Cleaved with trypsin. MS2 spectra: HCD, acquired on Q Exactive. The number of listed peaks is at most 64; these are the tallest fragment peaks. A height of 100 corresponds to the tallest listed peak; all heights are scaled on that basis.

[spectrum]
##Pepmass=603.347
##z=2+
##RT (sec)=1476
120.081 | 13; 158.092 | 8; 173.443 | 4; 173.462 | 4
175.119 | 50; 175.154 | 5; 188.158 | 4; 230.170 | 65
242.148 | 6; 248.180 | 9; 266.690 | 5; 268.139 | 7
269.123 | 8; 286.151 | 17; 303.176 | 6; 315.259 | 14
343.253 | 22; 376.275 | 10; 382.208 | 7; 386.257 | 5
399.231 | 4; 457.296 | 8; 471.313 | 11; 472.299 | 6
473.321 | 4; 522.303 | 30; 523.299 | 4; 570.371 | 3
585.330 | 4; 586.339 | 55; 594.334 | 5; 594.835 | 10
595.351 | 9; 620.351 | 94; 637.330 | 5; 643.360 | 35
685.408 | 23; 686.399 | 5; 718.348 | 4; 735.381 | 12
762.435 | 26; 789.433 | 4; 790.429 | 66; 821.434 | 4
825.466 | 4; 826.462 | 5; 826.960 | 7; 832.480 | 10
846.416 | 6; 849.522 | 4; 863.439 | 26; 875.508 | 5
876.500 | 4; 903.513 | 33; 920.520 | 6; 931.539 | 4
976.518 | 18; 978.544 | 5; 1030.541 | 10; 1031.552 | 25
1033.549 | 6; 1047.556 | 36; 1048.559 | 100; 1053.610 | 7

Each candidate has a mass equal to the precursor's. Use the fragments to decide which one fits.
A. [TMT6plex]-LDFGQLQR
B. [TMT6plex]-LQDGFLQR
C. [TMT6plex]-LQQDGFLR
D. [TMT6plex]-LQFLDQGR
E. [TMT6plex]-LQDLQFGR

It's B: [TMT6plex]-LQDGFLQR.

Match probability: 0.99
Fragment annotation:
120.081 imm F
158.092 y1-NH3
175.119 y1
230.170 intact tag
242.148 int LQ
286.151 y2-NH3
303.176 y2
315.259 a1
343.253 b1
399.231 y3-NH3
471.313 b2
586.339 b3
594.334 parent-H2O^2
594.835 parent-NH3^2
620.351 y5
643.360 b4
718.348 y6-NH3
735.381 y6
762.435 a5
790.429 b5
846.416 y7-NH3
863.439 y7
903.513 b6